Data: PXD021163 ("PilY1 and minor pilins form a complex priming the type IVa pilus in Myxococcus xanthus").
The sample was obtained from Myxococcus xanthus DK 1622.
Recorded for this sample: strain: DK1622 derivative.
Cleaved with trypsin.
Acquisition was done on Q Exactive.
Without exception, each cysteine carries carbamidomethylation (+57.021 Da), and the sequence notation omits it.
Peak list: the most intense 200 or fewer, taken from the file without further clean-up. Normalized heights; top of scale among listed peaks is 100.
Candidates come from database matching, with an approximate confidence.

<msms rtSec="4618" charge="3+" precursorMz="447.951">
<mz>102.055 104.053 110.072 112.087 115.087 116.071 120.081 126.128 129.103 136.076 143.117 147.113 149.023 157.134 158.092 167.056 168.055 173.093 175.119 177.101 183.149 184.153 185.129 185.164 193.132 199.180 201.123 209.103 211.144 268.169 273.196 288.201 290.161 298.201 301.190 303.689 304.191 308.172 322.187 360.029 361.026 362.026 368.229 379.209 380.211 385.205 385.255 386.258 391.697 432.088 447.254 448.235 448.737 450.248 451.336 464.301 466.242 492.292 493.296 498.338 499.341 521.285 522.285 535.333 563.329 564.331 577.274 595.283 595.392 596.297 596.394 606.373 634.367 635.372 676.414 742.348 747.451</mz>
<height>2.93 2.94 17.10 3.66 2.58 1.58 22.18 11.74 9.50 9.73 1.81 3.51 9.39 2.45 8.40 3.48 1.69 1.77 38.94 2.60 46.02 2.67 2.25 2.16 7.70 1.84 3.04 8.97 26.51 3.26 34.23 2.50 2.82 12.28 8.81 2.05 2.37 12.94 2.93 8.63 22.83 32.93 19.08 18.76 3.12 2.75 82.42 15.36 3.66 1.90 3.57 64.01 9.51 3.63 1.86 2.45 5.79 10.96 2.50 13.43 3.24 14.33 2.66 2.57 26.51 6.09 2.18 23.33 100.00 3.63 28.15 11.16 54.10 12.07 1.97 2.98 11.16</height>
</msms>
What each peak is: y1 (175.119), y2 (288.201), y3 (385.255), y3^2+ (193.132), y4 (498.338), y5 (595.392), y5^2+ (298.201), b3 (308.172), b4 (379.209), b5 (492.292), b6 (563.329), b7 (634.367), b8 (747.451), y1-NH3 (158.092), y3-NH3 (368.229), b3-H2O (290.161), a2 (143.117), a5 (464.301), a6 (535.333), a7 (606.373), internal-AI-CO (157.134), internal-LP-CO (183.149), internal-AI (185.129), internal-HA (209.103), internal-LP (211.144), internal-IHA (322.187), imm(H) (110.072), imm(R-NH3) (112.087), internal-LP-CO M+1 (184.153), b4 M+1 (380.211), y3 M+1 (386.258), b5 M+1 (493.296), y4 M+1 (499.341), b6 M+1 (564.331), y5 M+1 (596.394), b7 M+1 (635.372)
Hits:
  GIHAIAALPLPIR, 0.99
Mods: none; Monoisotopic mass: 1340.8292 Da; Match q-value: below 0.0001; Source protein: histidine kinase (MXAN_6866, Q1CX90); Position in protein: 245-257; Taxon: Myxococcus xanthus; Measured neutral mass: 1340.831 Da; Order taken from the database: G1-H3